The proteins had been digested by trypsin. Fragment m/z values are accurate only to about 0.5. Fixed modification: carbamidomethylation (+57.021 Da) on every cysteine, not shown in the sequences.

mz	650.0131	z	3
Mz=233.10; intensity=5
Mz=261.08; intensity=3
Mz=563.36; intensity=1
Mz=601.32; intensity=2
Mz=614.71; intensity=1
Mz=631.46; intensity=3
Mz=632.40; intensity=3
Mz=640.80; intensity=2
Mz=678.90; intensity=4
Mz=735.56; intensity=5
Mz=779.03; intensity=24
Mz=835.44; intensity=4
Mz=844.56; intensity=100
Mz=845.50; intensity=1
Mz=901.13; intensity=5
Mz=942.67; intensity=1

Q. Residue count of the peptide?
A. Length: 17 residues.

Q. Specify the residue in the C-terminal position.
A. K, that is, lysine.

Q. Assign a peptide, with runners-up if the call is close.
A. FLMSLEDAVELVVHAFK [99%]

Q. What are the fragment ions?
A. y15 2+ at 844.56, y14 2+ at 779.03, y13 2+ at 735.56, y16 2+ at 901.13, a2 at 233.10, y15-H2O 2+ at 835.44, y12 2+ at 678.90, b2 at 261.08, y5 at 601.32

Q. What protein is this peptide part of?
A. UDP-glucose 4-epimerase (capE, A0A0H3K6B9), residues 198 to 214.